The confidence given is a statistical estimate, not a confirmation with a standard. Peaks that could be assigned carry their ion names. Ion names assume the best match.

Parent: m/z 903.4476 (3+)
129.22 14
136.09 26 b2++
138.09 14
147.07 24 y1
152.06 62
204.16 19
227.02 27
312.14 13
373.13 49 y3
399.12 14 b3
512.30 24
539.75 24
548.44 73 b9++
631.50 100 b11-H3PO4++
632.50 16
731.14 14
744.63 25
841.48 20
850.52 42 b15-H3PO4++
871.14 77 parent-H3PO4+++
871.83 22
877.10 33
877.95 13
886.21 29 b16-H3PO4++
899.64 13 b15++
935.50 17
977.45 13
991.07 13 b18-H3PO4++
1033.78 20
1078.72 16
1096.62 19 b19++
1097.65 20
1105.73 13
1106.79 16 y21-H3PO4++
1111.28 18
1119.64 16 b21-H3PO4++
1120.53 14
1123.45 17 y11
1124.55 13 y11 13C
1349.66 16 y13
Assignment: RLEQTPVRDPS(+79.97)PEPDAPLLGSPEK, fairly high, 95% / RLEQT(+79.97)PVRDPSPEPDAPLLGSPEK, very low, 5%
Modified residues: phosphorylation on S11
Formula: C114H187N32O42P
Precursor error: -0.3 ppm
Bonds covered: 9 of 23
Source protein: Protein CASC3 (Casc3, Q8K3W3)
Position in protein: 350-373
Species: Mus musculus
Precursor neutral mass: 2707.321 Da
Order taken from the database: R1-L2, Q4-D9, P10-S11, P12-E13, P14-D15, A16-L19, G20-S21, P22-E23

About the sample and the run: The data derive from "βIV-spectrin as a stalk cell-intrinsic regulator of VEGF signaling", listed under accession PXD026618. Source species: Mus musculus. Experimental condition: material: endothelial cells; extract: phosphopeptide enrichment, Fe-NTA. The spectra were recorded on Orbitrap Fusion Lumos. Low-resolution MS/MS; allow 0.5 m/z on fragment masses.